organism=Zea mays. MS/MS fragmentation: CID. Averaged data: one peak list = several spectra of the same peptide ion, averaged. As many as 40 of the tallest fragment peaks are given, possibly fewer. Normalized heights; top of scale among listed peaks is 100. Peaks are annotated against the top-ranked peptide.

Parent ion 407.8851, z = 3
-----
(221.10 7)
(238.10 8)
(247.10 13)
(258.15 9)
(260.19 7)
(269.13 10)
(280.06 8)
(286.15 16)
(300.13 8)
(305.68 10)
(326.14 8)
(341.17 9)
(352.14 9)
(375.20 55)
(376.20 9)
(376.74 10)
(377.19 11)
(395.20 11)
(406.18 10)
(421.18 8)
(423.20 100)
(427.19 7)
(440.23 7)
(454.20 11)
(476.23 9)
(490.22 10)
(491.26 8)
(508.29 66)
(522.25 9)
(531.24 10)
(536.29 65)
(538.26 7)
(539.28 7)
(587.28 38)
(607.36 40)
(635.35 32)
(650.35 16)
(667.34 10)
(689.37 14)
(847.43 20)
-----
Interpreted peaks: a2 at 258.15, b2-17 at 269.13, b2 at 286.15, y3 at 375.20, y3 isotope at 376.20, a3 at 395.20, b3-17 at 406.18, b3 at 423.20, y4 at 490.22, a4 at 508.29, b4 at 536.29, b9^2 at 538.26, y5 at 587.28, a5 at 607.36, b5 at 635.35, b7 at 847.43
Possible sequences:
- REHLVPDPMK (0.99)
Residues the ladder does not order: R1-E2, P8-M9